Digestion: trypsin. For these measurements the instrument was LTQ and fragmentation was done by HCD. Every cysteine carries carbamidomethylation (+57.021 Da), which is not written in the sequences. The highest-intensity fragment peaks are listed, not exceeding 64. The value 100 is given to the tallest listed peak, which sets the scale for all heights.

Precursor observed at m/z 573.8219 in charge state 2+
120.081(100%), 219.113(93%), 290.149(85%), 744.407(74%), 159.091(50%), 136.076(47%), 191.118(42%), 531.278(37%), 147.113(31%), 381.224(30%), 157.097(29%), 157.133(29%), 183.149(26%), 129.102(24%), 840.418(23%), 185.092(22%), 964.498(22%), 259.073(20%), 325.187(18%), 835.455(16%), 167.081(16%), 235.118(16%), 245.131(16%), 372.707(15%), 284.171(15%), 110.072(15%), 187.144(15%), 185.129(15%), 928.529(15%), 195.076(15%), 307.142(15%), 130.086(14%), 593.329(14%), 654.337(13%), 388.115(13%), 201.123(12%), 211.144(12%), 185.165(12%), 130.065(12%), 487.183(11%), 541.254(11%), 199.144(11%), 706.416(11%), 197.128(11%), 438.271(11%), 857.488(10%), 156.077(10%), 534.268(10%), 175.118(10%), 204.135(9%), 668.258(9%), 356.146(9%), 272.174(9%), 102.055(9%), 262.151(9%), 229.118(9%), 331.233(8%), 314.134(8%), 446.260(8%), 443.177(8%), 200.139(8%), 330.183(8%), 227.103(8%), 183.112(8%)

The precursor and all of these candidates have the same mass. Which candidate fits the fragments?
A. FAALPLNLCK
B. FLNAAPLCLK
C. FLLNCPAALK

A; FAALPLNLCK.

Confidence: confident, 99%
Peak assignments:
120.081  imm(F)
129.102  y1-H2O
130.086  y1-NH3
147.113  y1
191.118  a2
219.113  b2
262.151  a3
290.149  b3
307.142  y2
325.187  int. PLN
372.707  y6^2
438.271  int. LPLN
534.268  y4
744.407  y6
857.488  y7
928.529  y8